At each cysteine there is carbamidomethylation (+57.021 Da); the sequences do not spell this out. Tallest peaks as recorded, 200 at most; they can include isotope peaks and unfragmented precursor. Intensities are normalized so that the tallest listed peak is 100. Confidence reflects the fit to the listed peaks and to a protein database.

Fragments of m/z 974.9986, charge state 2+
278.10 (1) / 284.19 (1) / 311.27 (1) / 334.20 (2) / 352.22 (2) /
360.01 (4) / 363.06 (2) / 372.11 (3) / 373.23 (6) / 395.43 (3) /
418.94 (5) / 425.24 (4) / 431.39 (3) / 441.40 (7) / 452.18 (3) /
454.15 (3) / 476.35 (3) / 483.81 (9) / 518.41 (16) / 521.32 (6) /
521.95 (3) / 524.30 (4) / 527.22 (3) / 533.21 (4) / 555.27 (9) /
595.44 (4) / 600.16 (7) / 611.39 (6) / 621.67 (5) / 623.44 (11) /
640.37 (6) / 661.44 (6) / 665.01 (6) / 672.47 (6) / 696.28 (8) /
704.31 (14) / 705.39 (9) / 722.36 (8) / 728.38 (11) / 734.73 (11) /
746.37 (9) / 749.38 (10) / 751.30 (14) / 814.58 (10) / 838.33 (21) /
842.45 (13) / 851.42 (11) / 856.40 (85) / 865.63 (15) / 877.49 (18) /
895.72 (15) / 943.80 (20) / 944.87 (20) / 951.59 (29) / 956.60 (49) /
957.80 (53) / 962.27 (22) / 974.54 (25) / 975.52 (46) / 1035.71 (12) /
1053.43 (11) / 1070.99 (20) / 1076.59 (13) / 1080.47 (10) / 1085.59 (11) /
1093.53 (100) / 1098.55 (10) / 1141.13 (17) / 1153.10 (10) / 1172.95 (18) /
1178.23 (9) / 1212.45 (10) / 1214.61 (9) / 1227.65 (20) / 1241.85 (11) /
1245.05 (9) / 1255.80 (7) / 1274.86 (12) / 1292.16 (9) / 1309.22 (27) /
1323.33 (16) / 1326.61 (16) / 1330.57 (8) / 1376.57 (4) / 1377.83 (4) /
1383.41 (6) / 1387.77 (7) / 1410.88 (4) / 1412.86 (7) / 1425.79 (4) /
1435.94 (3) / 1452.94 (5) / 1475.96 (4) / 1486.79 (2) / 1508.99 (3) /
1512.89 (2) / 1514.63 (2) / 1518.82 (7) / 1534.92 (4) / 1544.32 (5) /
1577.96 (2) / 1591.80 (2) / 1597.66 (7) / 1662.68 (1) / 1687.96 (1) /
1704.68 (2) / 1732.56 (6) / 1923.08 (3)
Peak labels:
1093.53  b9
856.40  y8
838.33  y8-H2O
1227.65  y11
1326.61  y12
704.31  b6-H2O
1076.59  b9-NH3
623.44  b5
851.42  b7
1080.47  y10-H2O
1098.55  y10
722.36  b6
1518.82  b13
595.44  a5
524.30  b4
1425.79  y13
425.24  b3
360.01  y3
431.39  y4
1704.68  b15
Candidates, best first:
* FYNVVVEELPS(fo)NVADLL (confidence 55%)
* something unlisted (confidence 45%)
Observed mass: 1947.983 Da

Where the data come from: The sample derives from Arabidopsis thaliana. Digestion protease: trypsin. For these measurements the instrument was LTQ Orbitrap Velos. Fragment m/z values are accurate only to about 0.5.